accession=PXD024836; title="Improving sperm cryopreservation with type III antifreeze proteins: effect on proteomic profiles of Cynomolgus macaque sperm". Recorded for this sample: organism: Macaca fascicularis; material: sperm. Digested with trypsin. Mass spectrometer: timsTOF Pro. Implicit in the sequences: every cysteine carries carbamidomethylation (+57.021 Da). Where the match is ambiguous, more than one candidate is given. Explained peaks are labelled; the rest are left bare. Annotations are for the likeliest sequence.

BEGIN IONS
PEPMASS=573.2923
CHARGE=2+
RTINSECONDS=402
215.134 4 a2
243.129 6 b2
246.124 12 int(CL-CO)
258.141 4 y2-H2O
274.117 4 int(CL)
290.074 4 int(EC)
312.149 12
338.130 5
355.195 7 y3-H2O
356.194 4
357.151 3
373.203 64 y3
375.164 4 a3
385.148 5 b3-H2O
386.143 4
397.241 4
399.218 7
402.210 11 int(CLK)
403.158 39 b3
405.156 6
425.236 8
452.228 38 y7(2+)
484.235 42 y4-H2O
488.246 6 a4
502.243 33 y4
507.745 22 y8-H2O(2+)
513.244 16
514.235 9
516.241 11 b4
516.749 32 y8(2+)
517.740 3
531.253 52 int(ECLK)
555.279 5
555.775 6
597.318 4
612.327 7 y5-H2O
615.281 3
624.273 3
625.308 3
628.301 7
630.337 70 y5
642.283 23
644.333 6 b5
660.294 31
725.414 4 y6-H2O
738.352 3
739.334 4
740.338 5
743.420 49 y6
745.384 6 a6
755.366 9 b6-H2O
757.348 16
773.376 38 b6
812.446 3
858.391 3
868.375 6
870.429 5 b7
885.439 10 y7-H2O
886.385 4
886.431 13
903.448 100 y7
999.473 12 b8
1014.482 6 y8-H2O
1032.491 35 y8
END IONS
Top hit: LECLKEPEK
How sure: almost certain
Competing matches: n/a
Formula: C49H84N12O17S
Calculated monoisotopic mass: 1144.5798 Da
Precursor mass error: -8.5 ppm
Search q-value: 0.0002
Observed mass: 1144.570 Da
Order not fixed by the main ion series: none